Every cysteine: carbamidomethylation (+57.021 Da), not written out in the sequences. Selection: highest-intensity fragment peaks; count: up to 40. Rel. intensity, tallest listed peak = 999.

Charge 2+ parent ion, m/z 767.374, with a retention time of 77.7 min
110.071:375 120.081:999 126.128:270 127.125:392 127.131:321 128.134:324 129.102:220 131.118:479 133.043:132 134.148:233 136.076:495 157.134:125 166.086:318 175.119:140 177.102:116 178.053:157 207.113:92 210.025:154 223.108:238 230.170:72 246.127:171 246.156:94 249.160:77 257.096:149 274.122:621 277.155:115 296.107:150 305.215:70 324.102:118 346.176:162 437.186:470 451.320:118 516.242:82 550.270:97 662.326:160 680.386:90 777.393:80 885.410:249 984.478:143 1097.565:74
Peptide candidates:
1. LCYLVKEGNSFGF (0.99)
Modified residues: only the fixed ones | Molecular formula: C71H104N16O20S | Calculated mass: 1532.7334 Da | Intensity explained: 50% | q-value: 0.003 | From protein: Na(+)/H(+) exchange regulatory cofactor NHE-RF3 (Pdzk1, Q9JIL4) | Protein positions: 135-147 | Taxon: Mus musculus | Specificity: one end was not made by the enzyme | Order taken from the database: L1-C2, K6-F11
Labelled peaks: 120.081 imm. F, 274.122 b_2, 136.076 imm. Y, 437.186 b_3, 166.086 y_1, 885.410 y_8, 223.108 y_2, 246.127 a_2, 296.107 int CY-CO, 984.478 y_9, 133.043 imm. C(cam), 324.102 int CY, 277.155 int YL, 550.270 b_4, 249.160 int YL-CO, 1097.565 y_10

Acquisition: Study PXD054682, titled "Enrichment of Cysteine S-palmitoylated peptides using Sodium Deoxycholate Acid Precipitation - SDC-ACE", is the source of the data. Species listed for the study: Acyrthosiphon pisum and Mus musculus. Sample conditions: material: tissue membrane protein fraction (pooled TMT mix of six tissues); tmt channels: kidney, heart, brain, liver, brown adipose tissue, white adipose tissue (2 replicates each), tissue mixture; extract: SDC-ACE enriched de-palmitoylated peptides; method: TMTpro labelling, high pH RP fractionation, Orbitrap Exploris 480, HCD; fraction: high pH fraction 02. Protease: trypsin. Peptide fragmentation: HCD.